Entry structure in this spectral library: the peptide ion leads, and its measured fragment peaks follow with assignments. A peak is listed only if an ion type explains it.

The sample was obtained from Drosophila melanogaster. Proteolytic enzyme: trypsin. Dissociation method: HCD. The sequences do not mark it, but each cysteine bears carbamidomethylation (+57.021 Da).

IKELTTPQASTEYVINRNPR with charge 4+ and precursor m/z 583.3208
136.076 1.000 [imm. Y]
175.120 0.149 [y1+]
242.187 0.074 [b2+]
272.173 0.097 [y2+]
297.157 0.094 [internal PQA]
516.294 0.184 [y8++]
548.956 0.090 [y14+++]
580.816 0.099 [y9++]
631.339 0.182 [y10++]
668.400 0.127 [b6-H2O+]
674.856 0.551 [y11++]
686.412 0.226 [b6+]
701.368 0.069 [y12-H2O++]
710.374 0.926 [y12++]
752.421 0.073 [y6-NH3+]
765.394 0.072 [y13-H2O++]
765.892 0.226 [y13-NH3++]
774.403 0.332 [y13++]
822.929 0.321 [y14++]
Assignment confidence: 0.99

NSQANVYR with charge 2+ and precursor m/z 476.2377
101.072 0.215 [imm. Q]
136.076 0.022 [imm. Y]
158.093 0.029 [y1-NH3+]
174.088 0.250 [a2+]
175.120 0.222 [y1+]
184.073 0.043 [b2-H2O+]
185.056 0.044 [b2-NH3+]
186.088 0.033 [internal AN]
198.088 0.024 [internal SQ-H2O]
202.083 0.198 [b2+]
216.099 0.095 [internal SQ]
285.156 0.035 [internal ANV]
287.136 0.028 [internal SQA]
312.131 0.066 [b3-H2O+]
313.116 0.057 [b3-NH3+]
314.147 0.020 [internal QAN]
321.157 0.093 [y2-NH3+]
330.142 0.100 [b3+]
338.184 0.247 [y2+]
401.180 0.030 [b4+]
437.253 0.140 [y3+]
534.270 0.074 [y4-NH3+]
551.296 0.448 [y4+]
605.310 0.027 [y5-NH3+]
622.334 1.000 [y5+]
733.366 0.194 [y6-NH3+]
750.392 0.522 [y6+]
819.412 0.033 [y7-H2O+]
837.424 0.109 [y7+]
Assignment confidence: 0.99